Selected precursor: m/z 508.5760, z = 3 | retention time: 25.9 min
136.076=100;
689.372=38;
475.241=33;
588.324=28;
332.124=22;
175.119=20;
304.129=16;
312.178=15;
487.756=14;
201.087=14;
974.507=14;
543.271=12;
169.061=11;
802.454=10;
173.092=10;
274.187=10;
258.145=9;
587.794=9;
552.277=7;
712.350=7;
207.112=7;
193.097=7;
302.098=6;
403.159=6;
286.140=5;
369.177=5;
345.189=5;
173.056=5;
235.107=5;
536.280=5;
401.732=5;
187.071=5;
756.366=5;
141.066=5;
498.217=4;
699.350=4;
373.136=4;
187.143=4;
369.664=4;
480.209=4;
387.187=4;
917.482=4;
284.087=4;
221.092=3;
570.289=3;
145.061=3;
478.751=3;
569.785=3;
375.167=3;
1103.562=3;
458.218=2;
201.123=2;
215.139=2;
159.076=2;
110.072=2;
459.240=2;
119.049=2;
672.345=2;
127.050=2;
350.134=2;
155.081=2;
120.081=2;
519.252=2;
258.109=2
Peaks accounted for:
Imm-H 110.072
Imm-Y 136.076
int GD-28 145.061
a2 159.076
b2-18 169.061
int GD 173.056
int AE-28 173.092
y1 175.119
b2 187.071
int LT-28 187.143
int GY-28 193.097
int AE 201.087
int YA-28 207.112
int LT 215.139
int GY 221.092
int YA 235.107
int AEG 258.109
int EGD-18 284.087
int GDL 286.140
int EGD 302.098
y2 312.178
b3-18 332.124
y5(2+) 345.189
b3 350.134
int AEGD 373.136
int GDLT 387.187
y6(2+) 401.732
b4-18 403.159
y3-17 458.218
y7(2+) 459.240
y3 475.241
y8-18(2+) 478.751
y8(2+) 487.756
y9-18(2+) 543.271
y9(2+) 552.277
y10(2+) 587.794
y4 588.324
y5-17 672.345
y5 689.372
y6 802.454
y7 917.482
y8 974.507
Proposed sequence: EGYAEGDLTLYHR (99%)
PTMs: none; Molecular formula: C67H98N18O23; Calculated monoisotopic mass: 1522.7052 Da; Matched intensity: 82%; Species: Homo sapiens; Residues whose order the peaks leave open: E1-G2

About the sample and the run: Material from Homo sapiens was analysed. Recorded for this sample: run type: fraction series; strain: Hep3B; material: cells; health: hepatocellular carcinoma; method: Q Exactive, data-dependent LC-MS/MS; fraction: fraction 20. Fragmentation mode: HCD.